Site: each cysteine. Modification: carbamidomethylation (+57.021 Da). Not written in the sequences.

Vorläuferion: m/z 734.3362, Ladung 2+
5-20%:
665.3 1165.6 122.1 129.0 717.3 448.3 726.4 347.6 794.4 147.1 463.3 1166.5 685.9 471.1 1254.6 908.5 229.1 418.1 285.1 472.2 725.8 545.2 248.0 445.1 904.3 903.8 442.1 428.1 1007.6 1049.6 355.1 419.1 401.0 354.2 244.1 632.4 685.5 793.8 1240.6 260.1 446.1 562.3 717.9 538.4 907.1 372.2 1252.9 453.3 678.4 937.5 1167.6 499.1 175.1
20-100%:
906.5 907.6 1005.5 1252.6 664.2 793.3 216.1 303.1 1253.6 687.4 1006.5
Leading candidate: TNSCVLESEATEK, very high
Modifications: only the fixed ones; Calculated monoisotopic mass: 1466.6559 Da; Residues whose order the peaks leave open: T1-N2, S8-E9, A10-E12
Matched peaks: y1-H2O at 129.0 | y1 at 147.1 | b2 at 216.1 | b3-H2O at 285.1 | b3 at 303.1 | b4-H2O at 445.1 | y4 at 448.3 | b4 at 463.3 | b5-NH3 at 545.2 | b5 at 562.3 | y6 at 664.2 | y6 isotope at 665.3 | y7 at 793.3 | y8 at 906.5 | y9 at 1005.5 | y9 isotope at 1006.5 | y10 at 1165.6 | y10 isotope at 1166.5 | y11 at 1252.6

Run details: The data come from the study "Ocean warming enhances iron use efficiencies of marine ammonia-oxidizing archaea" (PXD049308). Taxonomy: Nitrosopumilus maritimus SCM1. Conditions of this sample: strain: SCM1; material: whole cells; medium: trace metal clean medium with 1 mM ammonia. The sample was digested using trypsin. Mass spectrometer: Orbitrap Fusion. Fragment masses are of low resolution, good to about 0.5 m/z.